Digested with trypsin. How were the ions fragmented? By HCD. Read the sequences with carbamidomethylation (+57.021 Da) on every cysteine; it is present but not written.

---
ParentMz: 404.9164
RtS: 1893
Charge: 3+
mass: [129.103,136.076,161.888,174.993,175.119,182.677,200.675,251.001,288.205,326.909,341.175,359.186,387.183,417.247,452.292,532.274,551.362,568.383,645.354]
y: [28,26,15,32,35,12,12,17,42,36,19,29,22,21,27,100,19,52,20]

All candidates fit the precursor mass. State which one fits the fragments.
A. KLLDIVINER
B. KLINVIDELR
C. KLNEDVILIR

Answer: B
Ion matches (b and y): 1 for A, 6 for B and 2 for C.

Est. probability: 0.99
Marked peaks: 175.119 y1 +R | 288.205 y2 +L | 417.247 y3 +E | 532.274 y4 +D | 645.354 y5 +I | 568.383 b5 | 452.292 b4-NH3 | 551.362 b5-NH3